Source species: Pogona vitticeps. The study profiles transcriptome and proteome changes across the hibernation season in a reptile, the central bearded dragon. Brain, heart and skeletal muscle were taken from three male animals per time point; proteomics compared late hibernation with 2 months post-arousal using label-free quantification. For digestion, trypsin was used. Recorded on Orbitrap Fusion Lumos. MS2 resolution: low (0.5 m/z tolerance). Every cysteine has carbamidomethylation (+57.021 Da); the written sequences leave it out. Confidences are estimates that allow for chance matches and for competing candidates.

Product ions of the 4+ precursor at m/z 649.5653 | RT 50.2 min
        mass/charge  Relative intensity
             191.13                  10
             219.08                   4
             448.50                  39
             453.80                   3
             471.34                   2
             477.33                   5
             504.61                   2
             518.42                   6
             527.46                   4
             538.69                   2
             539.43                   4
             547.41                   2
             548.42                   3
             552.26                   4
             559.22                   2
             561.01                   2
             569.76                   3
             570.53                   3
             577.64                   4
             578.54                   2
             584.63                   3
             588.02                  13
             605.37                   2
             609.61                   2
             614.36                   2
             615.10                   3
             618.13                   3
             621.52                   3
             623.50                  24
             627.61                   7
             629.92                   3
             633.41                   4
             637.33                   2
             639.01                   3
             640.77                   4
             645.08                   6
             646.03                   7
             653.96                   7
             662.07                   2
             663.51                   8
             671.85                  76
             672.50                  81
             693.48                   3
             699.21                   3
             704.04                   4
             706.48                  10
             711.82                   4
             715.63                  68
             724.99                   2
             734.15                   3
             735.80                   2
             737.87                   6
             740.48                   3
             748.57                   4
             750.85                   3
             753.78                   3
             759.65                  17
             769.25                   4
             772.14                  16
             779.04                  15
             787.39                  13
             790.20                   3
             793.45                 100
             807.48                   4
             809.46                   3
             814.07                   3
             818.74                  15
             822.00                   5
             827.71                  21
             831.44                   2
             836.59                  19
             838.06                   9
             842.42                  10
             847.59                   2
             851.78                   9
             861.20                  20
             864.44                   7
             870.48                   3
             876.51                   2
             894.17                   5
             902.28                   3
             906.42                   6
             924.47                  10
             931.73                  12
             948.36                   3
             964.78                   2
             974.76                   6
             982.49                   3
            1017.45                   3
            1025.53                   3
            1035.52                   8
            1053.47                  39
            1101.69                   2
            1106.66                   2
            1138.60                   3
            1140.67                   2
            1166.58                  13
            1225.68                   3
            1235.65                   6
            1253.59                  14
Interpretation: AFTGREFDELSPAAQRDACLNAR
P(correct): 99%
Chemical formula: C109H171N35O37S
Mass error: +1.0 ppm
Explained intensity: 55%
Bonds covered: 11 of 22
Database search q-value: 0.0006
Protein's organism: Pogona vitticeps
Neutral mass: 2594.232 Da
Order not shown by the fragments: G4-F7, A14-A18, C19-R23
Peak annotations: 633.41 y5, 588.02 y10++, 623.50 y11++, 671.85 y12++, 448.50 y12+++, 715.63 y13++, 772.14 y14++, 836.59 y15++, 759.65 y20+++, 793.45 y21+++, 842.42 y22+++, 219.08 b2, 809.46 b7, 924.47 b8, 1053.47 b9, 1166.58 b10, 1253.59 b11, 706.48 y13-H2O++, 827.71 y15-H2O++, 906.42 b8-H2O, 191.13 a2